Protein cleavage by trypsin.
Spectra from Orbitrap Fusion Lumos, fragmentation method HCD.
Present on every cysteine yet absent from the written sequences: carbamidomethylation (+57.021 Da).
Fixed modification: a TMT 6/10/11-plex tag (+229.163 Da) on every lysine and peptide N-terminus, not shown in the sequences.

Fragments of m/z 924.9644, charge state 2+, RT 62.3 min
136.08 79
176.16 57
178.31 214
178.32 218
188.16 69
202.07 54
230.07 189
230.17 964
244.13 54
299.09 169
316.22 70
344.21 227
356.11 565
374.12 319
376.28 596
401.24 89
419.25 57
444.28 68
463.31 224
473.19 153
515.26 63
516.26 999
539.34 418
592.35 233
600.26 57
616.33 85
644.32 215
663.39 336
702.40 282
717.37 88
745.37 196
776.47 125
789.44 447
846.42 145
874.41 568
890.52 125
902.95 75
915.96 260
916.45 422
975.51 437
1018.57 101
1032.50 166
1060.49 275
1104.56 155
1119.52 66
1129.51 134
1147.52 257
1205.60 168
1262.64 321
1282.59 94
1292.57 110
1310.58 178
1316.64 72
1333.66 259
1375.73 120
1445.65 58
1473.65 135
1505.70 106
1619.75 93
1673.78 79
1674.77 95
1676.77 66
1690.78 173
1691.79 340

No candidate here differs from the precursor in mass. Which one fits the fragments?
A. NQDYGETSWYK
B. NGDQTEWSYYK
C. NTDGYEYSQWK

The answer is B, NGDQTEWSYYK. How many b and y ions does each candidate match? 7 for A, 19 for B and 4 for C.

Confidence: very strong, 99%
Assignments: 516.26 = b3, 230.17 = tag ion, 376.28 = y1, 874.41 = b6, 789.44 = y4, 975.51 = y5, 916.45 = precursor-NH3++, 539.34 = y2, 702.40 = y3, 1060.49 = b7, 915.96 = precursor-H2O++, 1333.66 = y8, 1147.52 = b8, 344.21 = b1, 644.32 = b4, 745.37 = b5, 1310.58 = b9, 1205.60 = y7, 1032.50 = a7, 1104.56 = y6, 846.42 = a6, 1473.65 = b10, 1129.51 = b8-H2O, 1292.57 = b9-H2O, 1505.70 = y10, 1282.59 = a9, 401.24 = b2, 717.37 = a5, 616.33 = a4, 136.08 = Imm-Y, 1316.64 = y8-NH3, 316.22 = a1, 1119.52 = a8, 1445.65 = a10